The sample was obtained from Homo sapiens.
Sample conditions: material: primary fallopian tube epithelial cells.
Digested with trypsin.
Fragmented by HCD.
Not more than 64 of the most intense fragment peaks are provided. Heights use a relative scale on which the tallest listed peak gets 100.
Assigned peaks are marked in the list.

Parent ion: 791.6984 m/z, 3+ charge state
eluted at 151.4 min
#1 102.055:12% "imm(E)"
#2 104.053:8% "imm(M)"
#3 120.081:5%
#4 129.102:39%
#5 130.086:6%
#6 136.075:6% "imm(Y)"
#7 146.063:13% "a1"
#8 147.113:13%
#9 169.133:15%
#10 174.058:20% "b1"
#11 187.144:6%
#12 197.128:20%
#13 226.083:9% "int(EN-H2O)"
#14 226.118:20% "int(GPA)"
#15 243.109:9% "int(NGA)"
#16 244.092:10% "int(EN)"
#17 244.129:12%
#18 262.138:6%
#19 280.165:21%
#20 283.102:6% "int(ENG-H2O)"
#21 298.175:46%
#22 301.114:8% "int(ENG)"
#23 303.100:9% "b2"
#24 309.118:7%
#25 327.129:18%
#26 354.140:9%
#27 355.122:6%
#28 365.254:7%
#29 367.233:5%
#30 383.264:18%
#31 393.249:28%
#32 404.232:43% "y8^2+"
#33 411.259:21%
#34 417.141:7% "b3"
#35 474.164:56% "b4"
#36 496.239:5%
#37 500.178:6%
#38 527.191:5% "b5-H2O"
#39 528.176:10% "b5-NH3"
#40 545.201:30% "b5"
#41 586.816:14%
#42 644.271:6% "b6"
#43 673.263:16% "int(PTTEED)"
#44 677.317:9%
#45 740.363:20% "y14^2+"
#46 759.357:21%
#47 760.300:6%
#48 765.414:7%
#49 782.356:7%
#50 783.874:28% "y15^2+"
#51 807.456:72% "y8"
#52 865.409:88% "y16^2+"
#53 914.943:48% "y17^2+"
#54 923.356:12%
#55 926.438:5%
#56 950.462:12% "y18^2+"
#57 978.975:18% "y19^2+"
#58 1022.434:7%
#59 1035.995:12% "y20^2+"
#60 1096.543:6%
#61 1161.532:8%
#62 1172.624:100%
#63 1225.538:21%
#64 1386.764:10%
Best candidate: [+42.0106]-MENGAVYSPTTEEDPGPARGPR
Estimated probability: 0.90
PTMs: acetylation on the N-terminus
Calculated mass: 2372.0703 Da
Intensity explained: 52%
Bonds covered: 9 of 21
From protein: CKLF-like MARVEL transmembrane domain-containing protein 6 (CMTM6, Q9NX76)
Location: 1-22
Taxon: Homo sapiens
Observed mass: 2372.073 Da
Likely interfering peptide: PVTIPASQVSTQNLK/2 at m/z 791.95, with 147.11 (y1), 197.13 (b2), 298.18 (b3), 411.26 (b4), 1172.62 (y11), 1386.76 (y13)